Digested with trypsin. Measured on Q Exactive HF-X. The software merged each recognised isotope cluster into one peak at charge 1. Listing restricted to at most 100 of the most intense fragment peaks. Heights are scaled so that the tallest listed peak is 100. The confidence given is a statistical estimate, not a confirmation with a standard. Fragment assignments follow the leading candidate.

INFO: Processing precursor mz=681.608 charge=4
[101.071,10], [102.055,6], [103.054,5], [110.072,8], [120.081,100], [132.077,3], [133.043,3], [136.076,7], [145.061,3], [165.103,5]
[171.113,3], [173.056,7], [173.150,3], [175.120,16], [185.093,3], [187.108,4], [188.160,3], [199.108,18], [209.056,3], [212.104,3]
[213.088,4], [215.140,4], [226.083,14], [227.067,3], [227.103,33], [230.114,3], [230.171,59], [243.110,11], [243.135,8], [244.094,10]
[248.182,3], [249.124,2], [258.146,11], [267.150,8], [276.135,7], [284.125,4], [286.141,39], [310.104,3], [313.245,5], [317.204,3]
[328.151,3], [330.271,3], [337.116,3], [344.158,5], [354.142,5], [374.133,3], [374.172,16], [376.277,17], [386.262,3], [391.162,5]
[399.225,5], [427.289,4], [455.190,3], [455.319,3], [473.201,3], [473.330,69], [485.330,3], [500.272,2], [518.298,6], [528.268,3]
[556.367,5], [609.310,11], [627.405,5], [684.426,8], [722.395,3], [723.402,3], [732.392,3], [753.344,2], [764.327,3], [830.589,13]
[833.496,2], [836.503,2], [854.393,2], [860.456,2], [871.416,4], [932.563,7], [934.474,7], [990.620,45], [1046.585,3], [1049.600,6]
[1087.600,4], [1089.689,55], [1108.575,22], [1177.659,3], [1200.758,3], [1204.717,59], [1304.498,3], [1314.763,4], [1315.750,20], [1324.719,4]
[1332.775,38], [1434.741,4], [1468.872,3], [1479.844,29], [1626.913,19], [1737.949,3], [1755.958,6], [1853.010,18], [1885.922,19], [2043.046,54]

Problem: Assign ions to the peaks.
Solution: 120.081 is imm. F, 473.330 is y2, 230.171 is whole tag, 1204.717 is y6, 1089.689 is y5, 990.620 is y4, 286.141 is b3, 1332.775 is y7, 227.103 is int PE, 1479.844 is y8, 1315.750 is y7-NH3, 1626.913 is y9, 1853.010 is y11, 199.108 is int TP, 376.277 is y1, 374.172 is int PEF, 226.083 is int EN-H2O, 830.589 is y3, 258.146 is a3, 243.110 is int NQ, 101.071 is imm. Q, 244.094 is int EN, 243.135 is int LE, 173.056 is b2, 276.135 is int FQ, 102.055 is imm. E, 1755.958 is y10, 518.298 is int C[Carbamidomethyl]K[TMT6plex], 344.158 is int NQT, 391.162 is int FQD, 399.225 is b4, 215.140 is int LE-CO, 1314.763 is y7-H2O, 871.416 is b8, 528.268 is b5, 732.392 is int DVC[Carbamidomethyl]K[TMT6plex], 455.319 is y2-H2O, 473.201 is int ENQT, 764.327 is int PEFFQD, 133.043 is imm. C(cam), 171.113 is int GL, 212.104 is int QT-H2O, 230.114 is int QT, 328.151 is int TPE, 145.061 is a2, 1737.949 is y10-H2O, 500.272 is a5, 854.393 is b8-NH3, 753.344 is b7-NH3

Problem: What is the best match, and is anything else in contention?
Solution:
- DGLLENQTPEFFQDVC[Carbamidomethyl]K[TMT6plex]PK[TMT6plex] (almost certain)